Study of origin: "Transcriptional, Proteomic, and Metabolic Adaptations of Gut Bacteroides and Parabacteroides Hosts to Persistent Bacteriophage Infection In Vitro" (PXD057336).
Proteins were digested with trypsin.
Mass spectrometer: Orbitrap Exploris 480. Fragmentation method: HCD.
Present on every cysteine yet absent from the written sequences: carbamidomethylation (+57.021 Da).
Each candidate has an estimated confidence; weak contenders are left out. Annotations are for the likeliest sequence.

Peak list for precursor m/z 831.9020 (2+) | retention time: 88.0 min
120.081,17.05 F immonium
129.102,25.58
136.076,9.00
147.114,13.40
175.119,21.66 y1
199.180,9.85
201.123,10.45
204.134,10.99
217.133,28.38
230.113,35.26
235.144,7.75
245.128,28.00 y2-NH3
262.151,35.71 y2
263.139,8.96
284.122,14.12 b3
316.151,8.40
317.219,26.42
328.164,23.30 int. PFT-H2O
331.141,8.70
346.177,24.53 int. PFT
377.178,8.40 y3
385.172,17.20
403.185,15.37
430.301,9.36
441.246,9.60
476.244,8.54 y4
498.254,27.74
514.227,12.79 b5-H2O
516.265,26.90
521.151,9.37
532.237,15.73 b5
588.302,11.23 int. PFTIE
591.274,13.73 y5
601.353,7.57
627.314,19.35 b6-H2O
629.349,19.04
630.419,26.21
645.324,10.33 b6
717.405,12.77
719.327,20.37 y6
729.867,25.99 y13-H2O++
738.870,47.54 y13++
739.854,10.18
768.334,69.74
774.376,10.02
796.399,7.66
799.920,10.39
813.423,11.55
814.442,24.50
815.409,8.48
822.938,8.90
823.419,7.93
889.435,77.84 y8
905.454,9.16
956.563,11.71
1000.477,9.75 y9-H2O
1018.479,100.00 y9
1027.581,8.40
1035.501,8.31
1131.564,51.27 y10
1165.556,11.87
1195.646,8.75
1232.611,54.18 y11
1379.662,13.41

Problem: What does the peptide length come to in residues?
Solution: A total of 15 residues.

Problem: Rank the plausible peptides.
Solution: {"ADPFTIEGLQDVDSR": "99%"}

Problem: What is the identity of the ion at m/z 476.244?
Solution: m/z 476.244 is assigned as y4, that is, the last 4 residues (VDSR), charge 1+.

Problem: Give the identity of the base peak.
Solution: m/z 1018.479 is assigned as y9, that is, the last 9 residues (EGLQDVDSR), charge 1+.